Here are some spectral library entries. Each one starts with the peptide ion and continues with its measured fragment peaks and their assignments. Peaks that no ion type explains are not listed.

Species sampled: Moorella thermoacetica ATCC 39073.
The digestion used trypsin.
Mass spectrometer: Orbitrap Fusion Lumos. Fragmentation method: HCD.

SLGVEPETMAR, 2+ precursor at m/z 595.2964
1. {704.340, 100%} y6
2. {989.472, 73%} y9
3. {173.129, 57%} a2
4. {833.383, 55%} y7
5. {258.146, 41%} b3
6. {201.123, 23%} b2
7. {175.119, 19%} y1
8. {932.459, 10%} y8
9. {815.366, 10%} y7-H2O
10. {352.675, 10%} y6++
11. {478.246, 9%} y4
12. {240.134, 7%} b3-H2O
Chance of being right: 0.99

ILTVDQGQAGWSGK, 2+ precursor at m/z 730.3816
1. {1233.571, 100%} y12
2. {199.180, 96%} a2
3. {1033.471, 89%} y10
4. {227.176, 69%} b2
5. {1132.548, 60%} y11
6. {790.389, 59%} y8
7. {534.272, 57%} y5
8. {201.124, 49%} internal TV
9. {310.214, 47%} b3-H2O
10. {187.109, 46%} y2-NH3
11. {129.102, 45%} y1-H2O
12. {918.453, 44%} y9
13. {605.307, 44%} y6
14. {173.129, 37%} internal TV-CO
15. {291.167, 34%} y3
16. {328.226, 33%} b3
17. {215.139, 27%} internal LT
18. {204.134, 25%} y2
19. {477.248, 22%} y4
20. {197.129, 20%} internal LT-H2O
21. {409.283, 19%} b4-H2O
22. {147.113, 18%} y1
Chance of being right: 0.99

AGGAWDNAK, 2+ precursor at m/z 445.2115
1. {633.300, 100%} y5
2. {447.221, 62%} y4
3. {186.088, 53%} b3
4. {129.103, 46%} y1-H2O
5. {818.381, 45%} y8
6. {159.092, 40%} W immonium
7. {129.066, 39%} b2
8. {332.194, 36%} y3
9. {761.357, 35%} y7
10. {158.093, 34%} a3
11. {147.113, 25%} y1
12. {704.338, 23%} y6
13. {308.640, 20%} y5-NH3++
14. {218.151, 18%} y2
15. {130.087, 13%} y1-NH3
16. {430.195, 12%} y4-NH3
Chance of being right: 0.99

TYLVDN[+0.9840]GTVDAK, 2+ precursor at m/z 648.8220
1. {237.124, 100%} a2
2. {265.118, 63%} b2
3. {820.368, 37%} y8
4. {919.438, 26%} y9
5. {1032.524, 24%} y10
6. {705.342, 20%} y7
7. {378.203, 20%} b3
8. {136.076, 19%} Y immonium
9. {286.140, 17%} internal VDA
10. {590.317, 16%} y6
11. {333.177, 14%} y3
12. {129.103, 13%} y1-H2O
13. {147.113, 12%} y1
14. {218.150, 11%} y2
15. {533.298, 8%} y5
16. {640.302, 7%} precursor-NH3++
17. {130.087, 7%} y1-NH3
18. {432.247, 5%} y4
Chance of being right: 0.98

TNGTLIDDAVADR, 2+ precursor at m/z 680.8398
1. {874.427, 100%} y8
2. {761.343, 84%} y7
3. {987.512, 53%} y9
4. {1145.581, 49%} y11
5. {531.290, 39%} y5
6. {646.316, 35%} y6
7. {216.098, 27%} b2
8. {175.119, 26%} y1
9. {1088.557, 19%} y10
10. {273.119, 15%} b3
11. {356.156, 13%} b4-H2O
12. {361.183, 11%} y3
13. {255.109, 10%} b3-H2O
14. {469.240, 9%} b5-H2O
15. {374.167, 9%} b4
16. {460.252, 8%} y4
17. {357.139, 6%} b4-NH3
18. {470.227, 6%} b5-NH3
19. {1127.575, 5%} y11-H2O
20. {199.071, 4%} b2-NH3
21. {256.092, 4%} b3-NH3
22. {487.253, 3%} b5
23. {290.146, 3%} y2
Chance of being right: 0.99